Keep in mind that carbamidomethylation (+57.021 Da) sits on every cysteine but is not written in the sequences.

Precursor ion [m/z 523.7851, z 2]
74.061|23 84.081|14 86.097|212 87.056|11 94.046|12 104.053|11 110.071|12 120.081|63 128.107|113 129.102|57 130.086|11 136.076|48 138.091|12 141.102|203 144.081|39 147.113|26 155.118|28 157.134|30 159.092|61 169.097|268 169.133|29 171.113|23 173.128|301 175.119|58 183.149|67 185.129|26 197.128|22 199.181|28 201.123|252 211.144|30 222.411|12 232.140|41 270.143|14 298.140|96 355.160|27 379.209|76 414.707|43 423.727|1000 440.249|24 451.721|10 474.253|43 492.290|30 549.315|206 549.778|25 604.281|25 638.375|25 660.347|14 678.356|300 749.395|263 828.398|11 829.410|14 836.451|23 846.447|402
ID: VTPAEGLFGR (confidence 0.99)
Modifications: none; Calculated mass: 1045.5556 Da; Species: Psylliodes chrysocephalus; Measured neutral mass: 1045.556 Da; Cleavage: one end was not made by the enzyme; Order taken from the database: none
What each peak is: 423.73 (y_8(2+)), 846.45 (y_8), 173.13 (a_2), 678.36 (y_6), 169.10 (internal PA), 749.40 (y_7), 201.12 (b_2), 86.10 (Imm-L/I), 549.32 (y_5), 141.10 (internal PA-CO), 298.14 (internal PAE), 379.21 (y_3), 120.08 (Imm-F), 175.12 (y_1), 474.25 (y_9(2+)), 232.14 (y_2), 492.29 (y_4), 355.16 (internal PAEG), 171.11 (internal GL), 74.06 (Imm-T), 270.14 (internal TPA), 660.35 (y_6-H2O)

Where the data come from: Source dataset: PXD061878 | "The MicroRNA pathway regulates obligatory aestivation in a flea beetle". The specimen is from Psylliodes chrysocephalus. Recorded for this sample: material: whole body, adult females (pool of 4). The proteins underwent trypsin digestion. Spectra from Q Exactive, fragmentation method HCD.